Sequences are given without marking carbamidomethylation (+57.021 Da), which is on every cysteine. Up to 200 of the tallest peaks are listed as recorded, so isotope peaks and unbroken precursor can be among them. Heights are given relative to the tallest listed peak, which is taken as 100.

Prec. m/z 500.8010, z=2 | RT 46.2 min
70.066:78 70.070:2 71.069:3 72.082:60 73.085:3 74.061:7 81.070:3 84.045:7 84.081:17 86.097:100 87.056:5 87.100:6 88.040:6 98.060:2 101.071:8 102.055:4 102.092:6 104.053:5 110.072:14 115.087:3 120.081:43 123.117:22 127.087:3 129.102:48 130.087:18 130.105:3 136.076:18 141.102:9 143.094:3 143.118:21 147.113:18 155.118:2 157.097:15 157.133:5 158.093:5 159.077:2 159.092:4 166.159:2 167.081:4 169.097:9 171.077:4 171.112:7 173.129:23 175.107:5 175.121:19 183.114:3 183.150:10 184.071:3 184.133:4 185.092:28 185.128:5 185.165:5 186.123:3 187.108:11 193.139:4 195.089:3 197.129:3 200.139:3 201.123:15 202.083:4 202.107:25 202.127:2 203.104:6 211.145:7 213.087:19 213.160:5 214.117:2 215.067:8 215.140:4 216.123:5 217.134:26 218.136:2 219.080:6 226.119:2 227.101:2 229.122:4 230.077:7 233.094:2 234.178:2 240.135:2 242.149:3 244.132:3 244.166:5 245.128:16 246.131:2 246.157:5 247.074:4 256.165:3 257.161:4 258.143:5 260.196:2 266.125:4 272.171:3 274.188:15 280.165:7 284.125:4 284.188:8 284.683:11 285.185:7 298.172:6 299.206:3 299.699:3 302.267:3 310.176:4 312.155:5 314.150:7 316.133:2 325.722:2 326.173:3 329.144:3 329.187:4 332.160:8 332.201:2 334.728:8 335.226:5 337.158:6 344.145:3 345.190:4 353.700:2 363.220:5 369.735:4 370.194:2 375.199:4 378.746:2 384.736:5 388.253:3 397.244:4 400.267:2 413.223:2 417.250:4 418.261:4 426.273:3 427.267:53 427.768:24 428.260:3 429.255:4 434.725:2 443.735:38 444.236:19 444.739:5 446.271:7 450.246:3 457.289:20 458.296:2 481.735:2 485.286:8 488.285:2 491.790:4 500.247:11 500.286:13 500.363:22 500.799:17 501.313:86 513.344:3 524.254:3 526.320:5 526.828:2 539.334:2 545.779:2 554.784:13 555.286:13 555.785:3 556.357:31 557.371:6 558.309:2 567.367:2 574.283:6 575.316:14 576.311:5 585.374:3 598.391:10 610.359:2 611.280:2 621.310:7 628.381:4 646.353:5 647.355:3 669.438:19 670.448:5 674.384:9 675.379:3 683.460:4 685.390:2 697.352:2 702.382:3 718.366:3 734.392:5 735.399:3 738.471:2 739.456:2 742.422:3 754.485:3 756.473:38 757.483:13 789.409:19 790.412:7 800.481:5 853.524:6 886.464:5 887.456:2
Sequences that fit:
- FPSIVGRPK, probability 99%
Modifications: none | Protein: Actin (ACT1, D7FQK6) | Residues: 32-40 | Measured neutral mass: 999.587 Da | Termini: one end was not made by the enzyme | Residues whose order the peaks leave open: none
Labelled peaks: y1 (147.11), y2 (244.17), y3 (400.27), y4 (457.29), y5 (556.36), y6 (669.44), y7 (756.47), y8 (853.52), y8 2+ (427.27), b2 (245.13), b3 (332.16), y1-H2O (129.10), y1-NH3 (130.09), y5-NH3 (539.33), y7-H2O 2+ (369.74), y8-H2O 2+ (418.26), b3-H2O (314.15), a2 (217.13), precursor-H2O 2+ (491.79), precursor 2+ (500.80), int VG (157.10), int PS-H2O (167.08), int SI-CO (173.13), int SI-H2O (183.11), int PS (185.09), int IV-CO (185.17), int SI (201.12), int IV (213.16), int PSIV (397.24), immonium P (70.07), immonium V (72.08), immonium K-NH3 (84.08), immonium L/I (86.10), immonium F (120.08), immonium P isotope (71.07), immonium V isotope (73.09), immonium L/I isotope (87.10), y1-H2O isotope (130.11), int SI isotope (202.13), a2 isotope (218.14), b2 isotope (246.13), y8 2+ isotope (427.77), y4 isotope (458.30), y6 isotope (670.45), y7 isotope (757.48)

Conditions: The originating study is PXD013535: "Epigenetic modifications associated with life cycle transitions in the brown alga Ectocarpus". Species sampled: Ectocarpus siliculosus. Conditions of this sample: strain: Ec32; material: histones from isolated nuclei; extract: acid-extracted histones, SDS-PAGE gel band, protease digest. The peptides result from digestion with trypsin. Setup: Q Exactive HF-X, HCD.